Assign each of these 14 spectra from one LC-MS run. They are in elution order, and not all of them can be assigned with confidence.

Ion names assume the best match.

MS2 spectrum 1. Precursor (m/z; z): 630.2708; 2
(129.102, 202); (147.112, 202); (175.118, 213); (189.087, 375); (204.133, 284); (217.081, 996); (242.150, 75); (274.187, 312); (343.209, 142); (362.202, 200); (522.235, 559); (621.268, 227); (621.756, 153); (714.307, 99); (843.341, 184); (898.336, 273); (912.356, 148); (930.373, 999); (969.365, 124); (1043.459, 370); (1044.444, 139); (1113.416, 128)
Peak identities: y1-H2O at 129.102, y1 at 147.112, a2 at 189.087, y2 at 204.133, b2 at 217.081, y4 at 362.202, y10 2+ at 522.235, parent-H2O 2+ at 621.268, parent-NH3 2+ at 621.756, y7 at 714.307, y8 at 843.341, b8 at 898.336, y9-H2O at 912.356, y9 at 930.373, b9 at 969.365, y10 at 1043.459, b11 at 1113.416
Interpretation: SEISENTDASGK with a sodium ion in place of a proton (+21.982 Da) (unlocalised)
Estimated confidence: good
Also possible: none

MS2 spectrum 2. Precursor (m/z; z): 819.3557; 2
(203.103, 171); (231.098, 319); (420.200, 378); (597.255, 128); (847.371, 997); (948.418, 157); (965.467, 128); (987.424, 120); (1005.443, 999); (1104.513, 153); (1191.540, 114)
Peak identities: a2 at 203.103, b2 at 231.098, y4 at 420.200, y8 at 847.371, y9 at 948.418, y10-H2O at 987.424, y10 at 1005.443, y11 at 1104.513, y12 at 1191.540
Interpretation: TETDSVGTPQSN[+0.9840]GGMR
Estimated confidence: good
Also possible: none
Bond coverage: 7 of 15

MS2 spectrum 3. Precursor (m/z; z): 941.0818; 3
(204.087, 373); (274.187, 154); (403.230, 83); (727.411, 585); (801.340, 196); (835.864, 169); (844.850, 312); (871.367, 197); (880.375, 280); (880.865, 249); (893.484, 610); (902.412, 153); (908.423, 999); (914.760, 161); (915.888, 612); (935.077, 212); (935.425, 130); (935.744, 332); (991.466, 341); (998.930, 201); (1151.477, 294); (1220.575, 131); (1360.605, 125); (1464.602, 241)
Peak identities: y2 at 274.187, y3 at 403.230, y6 at 727.411, b15 2+ at 801.340, y15 2+ at 835.864, b16 2+ at 844.850, b17-H2O 2+ at 871.367, b17 2+ at 880.375, y8-H3PO4 at 893.484, parent-H3PO4 3+ at 908.423, b18 2+ at 915.888, parent-H2O 3+ at 935.077, y8 at 991.466, b20-H3PO4 2+ at 998.930, b11 at 1151.477, y11 at 1220.575, b14 at 1464.602
Interpretation: SRDESASETSTPSEHSAAPS[+79.9663]PQVEVR
Estimated confidence: good
Also possible: none
Bond coverage: 9 of 25

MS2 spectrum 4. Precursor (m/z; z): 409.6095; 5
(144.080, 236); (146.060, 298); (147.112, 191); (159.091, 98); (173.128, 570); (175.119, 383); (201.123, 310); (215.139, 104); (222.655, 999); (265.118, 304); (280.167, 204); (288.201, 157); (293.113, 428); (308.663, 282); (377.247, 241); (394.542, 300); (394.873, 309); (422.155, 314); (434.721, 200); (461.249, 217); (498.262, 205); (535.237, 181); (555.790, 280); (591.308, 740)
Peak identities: SL-CO internal at 173.128, y1 at 175.119, SL internal at 201.123, y3 2+ at 222.655, a2 at 265.118, y4 2+ at 280.167, b2 at 293.113, y10 3+ at 394.542, y10 3+ iso1 at 394.873, b3 at 422.155, y7 2+ at 434.721, y12 3+ at 461.249, b4 at 535.237, y9 2+ at 555.790, y10 2+ at 591.308
Interpretation: YEELQSLAGK[+57.0215]HGDDLRR
Estimated confidence: tentative
Also possible: none

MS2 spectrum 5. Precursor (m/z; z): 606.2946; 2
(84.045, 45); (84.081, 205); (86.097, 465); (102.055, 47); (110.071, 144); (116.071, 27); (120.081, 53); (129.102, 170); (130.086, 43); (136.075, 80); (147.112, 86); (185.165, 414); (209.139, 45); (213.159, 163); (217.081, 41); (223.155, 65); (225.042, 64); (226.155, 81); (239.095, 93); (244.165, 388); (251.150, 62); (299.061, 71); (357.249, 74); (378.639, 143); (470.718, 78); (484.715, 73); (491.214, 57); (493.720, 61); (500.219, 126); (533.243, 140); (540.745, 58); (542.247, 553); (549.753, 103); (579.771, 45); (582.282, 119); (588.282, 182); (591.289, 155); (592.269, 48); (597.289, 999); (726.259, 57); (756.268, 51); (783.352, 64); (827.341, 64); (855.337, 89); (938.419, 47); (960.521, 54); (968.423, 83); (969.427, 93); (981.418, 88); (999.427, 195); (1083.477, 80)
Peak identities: immonium E-H2O at 84.045, immonium K-NH3 at 84.081, immonium L/I at 86.097, immonium E at 102.055, y1-H2O at 129.102, y1-NH3 at 130.086, y1 at 147.112, a2 at 185.165, b2 at 213.159, SE internal at 217.081, y2-H2O at 226.155, y2 at 244.165, y3 at 357.249, y9-H2O 2+ at 491.214, y9 2+ at 500.219, y10-H2O 2+ at 540.745, y10 2+ at 549.753, y5-H2O at 591.289, y5-NH3 at 592.269, parent-H2O 2+ at 597.289, b7 at 756.268, y7 at 783.352, a8 at 827.341, b8 at 855.337, b9 at 968.423, b9 iso1 at 969.427, y9-H2O at 981.418, y9 at 999.427
Interpretation: LVSESSDVLPK, carrying a calcium ion in place of two protons (+37.947 Da) at an undetermined site
Estimated confidence: good
Also possible: none

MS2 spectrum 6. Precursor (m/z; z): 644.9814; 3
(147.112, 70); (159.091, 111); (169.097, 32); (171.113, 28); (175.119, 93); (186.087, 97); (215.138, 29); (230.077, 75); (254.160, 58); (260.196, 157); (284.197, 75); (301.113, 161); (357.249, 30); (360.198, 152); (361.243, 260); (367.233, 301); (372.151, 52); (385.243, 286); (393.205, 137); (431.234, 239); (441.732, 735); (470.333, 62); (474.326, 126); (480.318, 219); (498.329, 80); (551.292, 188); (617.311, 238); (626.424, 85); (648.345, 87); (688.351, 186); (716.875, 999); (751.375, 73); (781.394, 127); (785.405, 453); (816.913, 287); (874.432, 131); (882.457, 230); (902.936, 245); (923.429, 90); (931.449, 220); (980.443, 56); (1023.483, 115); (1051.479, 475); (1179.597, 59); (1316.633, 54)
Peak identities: immonium W at 159.091, PA internal at 169.097, y1 at 175.119, b3 at 186.087, GGD internal at 230.077, PR internal at 254.160, b4 at 301.113, y4 at 360.198, b5 at 372.151, y8 2+ at 393.205, y5 at 431.234, y9 2+ at 441.732, PRPAE internal at 551.292, y6 at 617.311, PRPAEP internal at 648.345, y7 at 688.351, y14 2+ at 716.875, y15 2+ at 781.394, y8 at 785.405, y16 2+ at 816.913, y17 2+ at 874.432, y9 at 882.457, y18 2+ at 902.936, y19 2+ at 931.449, a11 at 1023.483, b11 at 1051.479, y12 at 1179.597, b14 at 1316.633
Interpretation: AGGDAEPRPAEPPAWAGGAR
Estimated confidence: firm
Also possible: none
Bond coverage: 14 of 19

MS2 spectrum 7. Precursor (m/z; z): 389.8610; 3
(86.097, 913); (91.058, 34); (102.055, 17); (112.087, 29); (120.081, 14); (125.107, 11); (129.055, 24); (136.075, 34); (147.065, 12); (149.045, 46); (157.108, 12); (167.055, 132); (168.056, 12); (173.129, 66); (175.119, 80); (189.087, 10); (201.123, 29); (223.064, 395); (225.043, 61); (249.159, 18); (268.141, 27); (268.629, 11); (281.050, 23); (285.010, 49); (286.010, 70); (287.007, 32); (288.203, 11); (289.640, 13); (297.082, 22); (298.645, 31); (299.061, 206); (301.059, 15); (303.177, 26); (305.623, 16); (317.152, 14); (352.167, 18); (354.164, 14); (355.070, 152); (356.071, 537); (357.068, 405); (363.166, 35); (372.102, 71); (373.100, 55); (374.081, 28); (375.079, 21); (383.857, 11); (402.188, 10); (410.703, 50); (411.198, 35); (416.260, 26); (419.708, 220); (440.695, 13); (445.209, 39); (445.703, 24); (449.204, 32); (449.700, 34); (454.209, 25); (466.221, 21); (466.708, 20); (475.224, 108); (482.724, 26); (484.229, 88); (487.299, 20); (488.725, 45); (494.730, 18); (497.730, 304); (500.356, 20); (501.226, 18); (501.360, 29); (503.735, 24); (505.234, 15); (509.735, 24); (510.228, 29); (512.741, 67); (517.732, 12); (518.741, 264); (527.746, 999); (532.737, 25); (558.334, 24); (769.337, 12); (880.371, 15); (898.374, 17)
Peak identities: immonium L/I at 86.097, immonium E at 102.055, immonium R-NH3 at 112.087, y1-H2O at 157.108, a2 at 173.129, y1 at 175.119, b2 at 201.123, y2 at 303.177, y9 3+ at 352.167, y6-H2O 2+ at 354.164, y6 2+ at 363.166, parent-H2O 3+ at 383.857, y7-H2O 2+ at 410.703, y7-NH3 2+ at 411.198, y3 at 416.260, y7 2+ at 419.708, y8-H2O 2+ at 475.224, y8 2+ at 484.229, y4 at 487.299, y9-H2O 2+ at 518.741, y9 2+ at 527.746, y5 at 558.334
Interpretation: LSELEAALQR with a calcium ion in place of two protons (+37.947 Da); the site is not settled
Estimated confidence: good
Also possible: none

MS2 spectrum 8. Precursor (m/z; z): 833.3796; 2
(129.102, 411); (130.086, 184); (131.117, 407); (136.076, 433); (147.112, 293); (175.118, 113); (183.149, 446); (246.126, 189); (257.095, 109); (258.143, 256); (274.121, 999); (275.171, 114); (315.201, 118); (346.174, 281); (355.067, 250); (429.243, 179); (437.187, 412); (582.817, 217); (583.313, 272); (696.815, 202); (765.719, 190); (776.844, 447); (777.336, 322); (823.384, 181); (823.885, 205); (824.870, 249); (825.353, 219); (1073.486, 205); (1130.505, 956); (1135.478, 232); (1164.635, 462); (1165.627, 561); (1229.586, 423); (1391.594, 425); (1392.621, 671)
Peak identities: y1-H2O at 129.102, y1-NH3 at 130.086, immonium Y at 136.076, y1 at 147.112, a2 at 246.126, y2-NH3 at 258.143, b2 at 274.121, y2 at 275.171, b3 at 437.187, y11 2+ at 696.815, y12 2+ at 776.844, parent-NH3 2+ at 824.870, y8 at 1073.486, y9 at 1130.505, y10 at 1229.586, b11 at 1391.594, y11 at 1392.621
Interpretation: LC[+57.0215]YVGYNIEQEQK and a sodium ion in place of a proton (+21.982 Da), position not fixed by the fragments
Estimated confidence: good
Also possible: none

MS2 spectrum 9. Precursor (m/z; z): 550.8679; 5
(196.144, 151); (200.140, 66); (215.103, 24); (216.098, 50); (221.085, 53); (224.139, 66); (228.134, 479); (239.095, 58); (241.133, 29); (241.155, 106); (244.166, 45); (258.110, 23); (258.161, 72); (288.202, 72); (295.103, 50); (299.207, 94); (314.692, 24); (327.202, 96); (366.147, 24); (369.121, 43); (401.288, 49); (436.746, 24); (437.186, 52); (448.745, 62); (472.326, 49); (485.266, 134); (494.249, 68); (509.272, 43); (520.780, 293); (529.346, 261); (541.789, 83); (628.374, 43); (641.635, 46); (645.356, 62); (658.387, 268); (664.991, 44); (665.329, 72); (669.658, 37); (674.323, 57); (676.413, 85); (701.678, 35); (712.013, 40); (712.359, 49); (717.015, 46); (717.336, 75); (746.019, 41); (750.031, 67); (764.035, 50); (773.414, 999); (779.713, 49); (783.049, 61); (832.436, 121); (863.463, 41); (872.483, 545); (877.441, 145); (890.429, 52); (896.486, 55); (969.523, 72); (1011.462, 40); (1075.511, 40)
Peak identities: a2 at 200.140, b2 at 228.134, a3 at 299.207, b3 at 327.202, y8 2+ at 436.746, y5 at 645.356, y7 at 773.414, y8 at 872.483
Interpretation: NLVM[+15.9949]WRDWEESRQMVGALLEDR at M+1
Estimated confidence: speculative
Also possible: NLVMWRDWEESRQM[+15.9949]VGALLEDR at M+1 [speculative]

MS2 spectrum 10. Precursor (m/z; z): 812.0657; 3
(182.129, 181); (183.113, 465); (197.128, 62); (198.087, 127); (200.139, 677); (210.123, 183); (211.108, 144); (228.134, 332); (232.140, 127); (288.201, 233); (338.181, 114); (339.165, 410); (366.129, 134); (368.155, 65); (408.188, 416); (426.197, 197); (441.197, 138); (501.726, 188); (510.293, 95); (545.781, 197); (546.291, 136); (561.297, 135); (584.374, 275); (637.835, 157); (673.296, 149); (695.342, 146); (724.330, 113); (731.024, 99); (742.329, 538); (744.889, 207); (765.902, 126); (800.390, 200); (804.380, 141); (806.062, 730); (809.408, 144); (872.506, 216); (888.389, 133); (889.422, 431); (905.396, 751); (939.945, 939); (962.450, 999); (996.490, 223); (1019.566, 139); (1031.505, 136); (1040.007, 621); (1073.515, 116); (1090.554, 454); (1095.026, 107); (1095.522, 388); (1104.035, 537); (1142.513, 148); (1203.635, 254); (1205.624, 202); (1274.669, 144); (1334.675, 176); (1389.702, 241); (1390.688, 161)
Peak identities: a2 at 200.139, b2-H2O at 210.123, b2-NH3 at 211.108, b2 at 228.134, b3-H2O at 338.181, b3-NH3 at 339.165, b4-NH3 at 426.197, y9 2+ at 545.781, y4 at 561.297, y11 2+ at 637.835, y12 2+ at 695.342, y13 2+ at 744.889, y14-H2O 2+ at 800.390, y6 at 804.380, parent-H2O 3+ at 806.062, y14 2+ at 809.408, y7-NH3 at 888.389, y15 2+ at 889.422, y16 2+ at 939.945, y8 at 962.450, y17 2+ at 996.490, y18-NH3 2+ at 1031.505, y18 2+ at 1040.007, y9-NH3 at 1073.515, y9 at 1090.554, y19-H2O 2+ at 1095.026, y19-NH3 2+ at 1095.522, y19 2+ at 1104.035, b10-H2O at 1142.513, y10 at 1203.635, y11 at 1274.669, y12 at 1389.702
Interpretation: QVQSLTC[+57.0215]EVDALKGTNESLE[+57.0215]R
Estimated confidence: tentative
Also possible: none

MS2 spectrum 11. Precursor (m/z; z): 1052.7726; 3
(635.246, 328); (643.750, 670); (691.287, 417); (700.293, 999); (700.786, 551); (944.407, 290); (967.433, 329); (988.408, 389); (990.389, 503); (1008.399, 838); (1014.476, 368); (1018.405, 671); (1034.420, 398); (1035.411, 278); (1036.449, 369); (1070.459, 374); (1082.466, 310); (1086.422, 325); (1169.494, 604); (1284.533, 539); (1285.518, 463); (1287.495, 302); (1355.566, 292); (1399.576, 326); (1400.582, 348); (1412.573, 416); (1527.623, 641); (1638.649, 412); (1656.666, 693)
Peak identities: b11-NH3 2+ at 635.246, b11 2+ at 643.750, b12-H2O 2+ at 691.287, b12 2+ at 700.293, y8 at 967.433, y9 at 1082.466, y10 at 1169.494, y11 at 1284.533, y12 at 1355.566, b12 at 1399.576, b12 iso1 at 1400.582, y13 at 1412.573, y14 at 1527.623, y15-H2O at 1638.649, y15 at 1656.666
Interpretation: EGHSLEM[+15.9949]ENENLVEN[+0.9840]GADSDEDDNSFLK at M+2
Estimated confidence: good
Also possible: none
Bond coverage: 10 of 27

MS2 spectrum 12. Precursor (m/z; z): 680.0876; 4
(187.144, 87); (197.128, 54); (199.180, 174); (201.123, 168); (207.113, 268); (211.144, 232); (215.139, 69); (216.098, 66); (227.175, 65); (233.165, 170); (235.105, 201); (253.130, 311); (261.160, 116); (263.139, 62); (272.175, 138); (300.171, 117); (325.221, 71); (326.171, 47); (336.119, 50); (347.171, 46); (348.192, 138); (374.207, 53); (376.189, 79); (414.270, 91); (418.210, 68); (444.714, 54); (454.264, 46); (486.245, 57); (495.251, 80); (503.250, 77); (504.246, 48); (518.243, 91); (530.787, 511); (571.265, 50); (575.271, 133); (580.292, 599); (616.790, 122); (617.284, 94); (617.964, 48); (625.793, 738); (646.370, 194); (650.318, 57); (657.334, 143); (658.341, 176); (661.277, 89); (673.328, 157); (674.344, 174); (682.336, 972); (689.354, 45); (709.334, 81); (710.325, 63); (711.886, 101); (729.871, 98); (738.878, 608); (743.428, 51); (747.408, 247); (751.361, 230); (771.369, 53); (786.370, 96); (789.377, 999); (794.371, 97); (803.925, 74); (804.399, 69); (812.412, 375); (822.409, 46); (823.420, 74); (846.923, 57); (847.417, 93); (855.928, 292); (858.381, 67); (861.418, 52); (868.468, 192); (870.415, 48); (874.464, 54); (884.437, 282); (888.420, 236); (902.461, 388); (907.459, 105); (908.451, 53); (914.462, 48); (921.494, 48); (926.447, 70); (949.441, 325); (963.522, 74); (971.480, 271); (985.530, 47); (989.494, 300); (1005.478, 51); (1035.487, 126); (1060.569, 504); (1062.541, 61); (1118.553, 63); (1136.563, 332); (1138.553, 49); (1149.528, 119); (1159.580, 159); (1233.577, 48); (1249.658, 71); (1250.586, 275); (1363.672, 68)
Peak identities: no ion series assigned
Interpretation: not identified

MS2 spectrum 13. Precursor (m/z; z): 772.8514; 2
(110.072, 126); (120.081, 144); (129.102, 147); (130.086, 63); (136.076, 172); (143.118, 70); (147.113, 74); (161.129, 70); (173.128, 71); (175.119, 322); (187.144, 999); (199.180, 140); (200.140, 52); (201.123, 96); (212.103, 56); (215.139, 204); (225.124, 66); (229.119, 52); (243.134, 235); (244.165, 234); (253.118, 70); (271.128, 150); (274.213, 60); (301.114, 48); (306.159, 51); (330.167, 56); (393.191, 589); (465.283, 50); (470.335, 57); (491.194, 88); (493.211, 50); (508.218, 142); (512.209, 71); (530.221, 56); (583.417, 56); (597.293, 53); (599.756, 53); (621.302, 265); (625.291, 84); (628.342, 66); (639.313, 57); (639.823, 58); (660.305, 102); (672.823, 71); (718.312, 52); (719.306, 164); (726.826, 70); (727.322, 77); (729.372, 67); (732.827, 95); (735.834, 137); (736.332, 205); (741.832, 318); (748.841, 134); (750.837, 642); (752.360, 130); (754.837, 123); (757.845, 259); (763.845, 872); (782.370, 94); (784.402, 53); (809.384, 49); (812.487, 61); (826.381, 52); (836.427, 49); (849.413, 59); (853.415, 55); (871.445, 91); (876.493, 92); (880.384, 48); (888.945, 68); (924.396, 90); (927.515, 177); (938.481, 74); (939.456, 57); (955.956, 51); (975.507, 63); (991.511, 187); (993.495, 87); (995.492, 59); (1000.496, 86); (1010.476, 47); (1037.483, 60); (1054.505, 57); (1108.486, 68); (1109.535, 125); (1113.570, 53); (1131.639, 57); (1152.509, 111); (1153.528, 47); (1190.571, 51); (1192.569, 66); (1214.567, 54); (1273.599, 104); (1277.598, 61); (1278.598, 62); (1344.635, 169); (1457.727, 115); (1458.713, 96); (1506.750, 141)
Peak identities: a2 at 173.128, y1 at 175.119, b2 at 201.123, y2 at 306.159, y3 at 393.191, y4-NH3 at 491.194, y4 at 508.218, y10-H2O 2+ at 599.756, y5 at 621.302, y6-H2O at 718.312, y6-NH3 at 719.306, y6 at 736.332, parent-H2O 2+ at 763.845, y7 at 849.413, b8 at 924.396, b9 at 1037.483, b10 at 1152.509
Interpretation: TVQSLEIDLDSMR with a calcium ion in place of two protons (+37.947 Da) (unlocalised)
Estimated confidence: good
Also possible: none

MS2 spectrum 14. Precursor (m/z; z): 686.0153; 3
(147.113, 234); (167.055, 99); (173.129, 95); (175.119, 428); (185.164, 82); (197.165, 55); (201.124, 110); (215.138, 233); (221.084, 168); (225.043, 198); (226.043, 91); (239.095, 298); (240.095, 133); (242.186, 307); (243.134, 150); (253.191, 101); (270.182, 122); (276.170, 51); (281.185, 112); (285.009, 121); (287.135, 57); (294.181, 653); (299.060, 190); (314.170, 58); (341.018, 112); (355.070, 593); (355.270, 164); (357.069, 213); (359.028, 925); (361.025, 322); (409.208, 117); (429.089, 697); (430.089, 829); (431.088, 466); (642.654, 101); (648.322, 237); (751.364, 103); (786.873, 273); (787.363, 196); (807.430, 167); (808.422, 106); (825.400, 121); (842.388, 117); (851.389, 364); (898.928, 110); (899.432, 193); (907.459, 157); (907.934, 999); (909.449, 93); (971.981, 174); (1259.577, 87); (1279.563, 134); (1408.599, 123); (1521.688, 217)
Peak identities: y1 at 147.113, b2 at 242.186, GLV internal at 270.182, y2-H2O at 276.170, y2 at 294.181, LEA internal at 314.170, b3 at 355.270, y3 at 409.208, y17 3+ at 648.322, y14 2+ at 786.873, y7 at 807.430, y15-H2O 2+ at 842.388, y15 2+ at 851.389, y16-H2O 2+ at 898.928, y16-H2O 2+ iso1 at 899.432, y16 2+ at 907.934, y17 2+ at 971.981
Interpretation: LKLEAELGNMQGLVEDFK plus a sodium ion in place of a proton (+21.982 Da), site not determined
Estimated confidence: good
Also possible: none

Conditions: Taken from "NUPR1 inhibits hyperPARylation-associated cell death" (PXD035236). Sample source (organism): Homo sapiens. Recorded for this sample: strain: MiaPaCa-2; material: cell lysate immunoprecipitate; genotype: Flag-NUPR1 overexpression; treatment: glucose starvation; time: 24 h; extract: anti-Flag immunoprecipitation. Digested with trypsin. The mass spectrometer used was Q Exactive Plus, with HCD as the fragmentation method.